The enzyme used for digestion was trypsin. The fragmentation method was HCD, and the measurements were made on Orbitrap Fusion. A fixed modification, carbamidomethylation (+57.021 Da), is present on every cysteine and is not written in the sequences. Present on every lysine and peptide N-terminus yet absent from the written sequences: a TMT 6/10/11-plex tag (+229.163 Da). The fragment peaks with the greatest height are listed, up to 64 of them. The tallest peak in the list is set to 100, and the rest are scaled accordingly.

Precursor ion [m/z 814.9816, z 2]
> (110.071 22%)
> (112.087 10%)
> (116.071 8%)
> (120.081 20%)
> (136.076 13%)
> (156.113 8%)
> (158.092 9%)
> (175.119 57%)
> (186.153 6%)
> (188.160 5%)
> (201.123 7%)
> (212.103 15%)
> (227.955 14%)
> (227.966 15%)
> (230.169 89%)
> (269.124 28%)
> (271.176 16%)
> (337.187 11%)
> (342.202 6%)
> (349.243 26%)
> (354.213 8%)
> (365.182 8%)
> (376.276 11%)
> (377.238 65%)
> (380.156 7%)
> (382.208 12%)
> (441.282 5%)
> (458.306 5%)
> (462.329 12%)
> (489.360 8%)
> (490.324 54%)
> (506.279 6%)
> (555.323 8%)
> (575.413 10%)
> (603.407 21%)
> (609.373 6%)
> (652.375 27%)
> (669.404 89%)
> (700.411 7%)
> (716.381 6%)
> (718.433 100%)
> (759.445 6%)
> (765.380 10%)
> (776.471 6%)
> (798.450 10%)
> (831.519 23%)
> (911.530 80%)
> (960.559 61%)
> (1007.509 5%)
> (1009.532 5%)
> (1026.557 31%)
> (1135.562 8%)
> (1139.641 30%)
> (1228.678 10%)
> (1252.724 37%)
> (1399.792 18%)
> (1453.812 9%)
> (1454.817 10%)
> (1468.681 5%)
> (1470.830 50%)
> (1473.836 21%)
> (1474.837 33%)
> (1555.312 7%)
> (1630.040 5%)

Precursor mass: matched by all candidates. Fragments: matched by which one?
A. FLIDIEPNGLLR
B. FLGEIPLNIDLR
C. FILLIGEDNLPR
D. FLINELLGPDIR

A, namely FLIDIEPNGLLR.

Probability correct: 99%
Assignments: 175.119 = y1+ | 458.306 = y4+ | 669.404 = y6+ | 798.450 = y7+ | 911.530 = y8+ | 1026.557 = y9+ | 1139.641 = y10+ | 1252.724 = y11+ | 377.238 = b1+ | 490.324 = b2+ | 603.407 = b3+ | 718.433 = b4+ | 831.519 = b5+ | 960.559 = b6+ | 1228.678 = b9+ | 158.092 = y1-NH3+ | 271.176 = y2-NH3+ | 441.282 = y4-NH3+ | 555.323 = y5-NH3+ | 652.375 = y6-NH3+ | 1009.532 = y9-NH3+ | 349.243 = a1+ | 462.329 = a2+ | 575.413 = a3+ | 212.103 = int(PN) | 269.124 = int(PNG) | 342.202 = int(LID) | 382.208 = int(PNGL) | 112.087 = Imm-R-NH3 | 120.081 = Imm-F | 230.169 = tag ion